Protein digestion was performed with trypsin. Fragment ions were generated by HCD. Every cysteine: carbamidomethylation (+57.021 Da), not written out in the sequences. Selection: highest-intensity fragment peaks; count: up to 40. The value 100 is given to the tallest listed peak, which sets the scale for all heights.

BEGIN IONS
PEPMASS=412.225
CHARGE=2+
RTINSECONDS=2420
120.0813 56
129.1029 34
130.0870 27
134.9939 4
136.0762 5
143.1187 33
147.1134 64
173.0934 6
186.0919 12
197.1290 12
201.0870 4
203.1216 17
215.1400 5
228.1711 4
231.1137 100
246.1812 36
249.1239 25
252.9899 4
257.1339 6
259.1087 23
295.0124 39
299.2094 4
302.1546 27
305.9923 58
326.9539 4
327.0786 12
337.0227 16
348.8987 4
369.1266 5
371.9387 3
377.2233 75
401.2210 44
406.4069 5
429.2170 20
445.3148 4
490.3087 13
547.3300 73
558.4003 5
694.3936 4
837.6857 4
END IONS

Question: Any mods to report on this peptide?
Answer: No reportable modification.

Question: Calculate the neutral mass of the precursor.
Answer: In daltons, 822.435, from (m/z − 1.00728) × 2.

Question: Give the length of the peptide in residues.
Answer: The peptide is 7 residues long.

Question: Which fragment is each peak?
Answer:
147.1134	y1
246.1812	y2
377.2233	y3
490.3087	y4
547.3300	y5
694.3936	y6
129.1029	y1-18
130.0870	y1-17
228.1711	y2-18
259.1087	b2-18
429.2170	b4-18
249.1239	a2
302.1546	int. GIM
401.2210	int. GIMV
120.0813	immonium F

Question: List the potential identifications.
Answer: EFGIMVK (prob. 99%)

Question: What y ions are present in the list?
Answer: y1, y2, y3, y4, y5 and y6.

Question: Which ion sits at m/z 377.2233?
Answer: What appears at m/z 377.2233 is y3, namely the last 3 residues (MVK), charge 1+.